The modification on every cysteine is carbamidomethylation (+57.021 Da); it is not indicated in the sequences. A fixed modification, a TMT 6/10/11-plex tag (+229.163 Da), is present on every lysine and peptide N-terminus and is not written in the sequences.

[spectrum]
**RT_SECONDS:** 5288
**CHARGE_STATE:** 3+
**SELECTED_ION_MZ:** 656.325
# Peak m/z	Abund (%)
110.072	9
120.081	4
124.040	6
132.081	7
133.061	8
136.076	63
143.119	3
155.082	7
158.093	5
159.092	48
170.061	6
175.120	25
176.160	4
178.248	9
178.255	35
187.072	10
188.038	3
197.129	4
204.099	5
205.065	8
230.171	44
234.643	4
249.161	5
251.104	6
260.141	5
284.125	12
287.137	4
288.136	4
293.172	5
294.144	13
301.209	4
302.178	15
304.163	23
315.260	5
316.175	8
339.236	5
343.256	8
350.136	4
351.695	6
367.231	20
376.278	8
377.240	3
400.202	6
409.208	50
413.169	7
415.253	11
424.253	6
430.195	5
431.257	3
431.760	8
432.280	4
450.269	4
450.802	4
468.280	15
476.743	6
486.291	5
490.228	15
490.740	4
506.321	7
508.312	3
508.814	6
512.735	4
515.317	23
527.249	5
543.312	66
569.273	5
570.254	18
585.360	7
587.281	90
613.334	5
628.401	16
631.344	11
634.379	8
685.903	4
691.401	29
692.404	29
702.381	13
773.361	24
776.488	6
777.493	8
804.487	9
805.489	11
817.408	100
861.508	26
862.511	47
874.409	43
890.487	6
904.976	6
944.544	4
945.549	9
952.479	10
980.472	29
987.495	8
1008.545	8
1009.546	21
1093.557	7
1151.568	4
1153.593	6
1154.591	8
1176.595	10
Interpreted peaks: {"175.120": "y1", "304.163": "y2", "490.228": "y4", "587.281": "y5", "294.144": "y5++", "773.361": "y6", "874.409": "y7", "987.495": "y8", "367.231": "b1", "468.280": "b2", "234.643": "b2++", "631.344": "b3", "316.175": "b3++", "702.381": "b4", "351.695": "b4++", "817.408": "b5", "409.208": "b5++", "980.472": "b6", "490.740": "b6++", "1093.557": "b7", "158.093": "y1-NH3", "287.137": "y2-NH3", "569.273": "y5-H2O", "570.254": "y5-NH3", "450.269": "b2-H2O", "613.334": "b3-H2O", "400.202": "b5-H2O++", "1176.595": "b8-H2O", "339.236": "a1", "952.479": "a6", "155.082": "internal PG", "187.072": "internal AD", "260.141": "internal TW-CO", "284.125": "internal PGE", "288.136": "internal TW", "350.136": "internal YAD", "413.169": "internal PGEE", "110.072": "imm(H)", "136.076": "imm(Y)", "159.092": "imm(W)", "230.171": "whole tag"}
Putative IDs:
1) HTYADYLTWPGEER: very high, 99%
Theoretical neutral mass: 1965.9424 Da
Bonds covered: 12 of 13
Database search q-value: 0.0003
Protein: Putative restriction endonuclease domain-containing protein (Dhaf_3913, B8FSE0)
Species: Desulfitobacterium hafniense

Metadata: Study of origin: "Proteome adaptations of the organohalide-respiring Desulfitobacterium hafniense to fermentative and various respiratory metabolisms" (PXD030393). Sampled organism(s): Desulfitobacterium hafniense DCB-2. The sample: strain: DCB-2; material: cells; extract: OFF-Gel peptide fraction; fraction: 03. The protein sample was treated with trypsin for digestion. These are HCD spectra acquired on Orbitrap Fusion Lumos.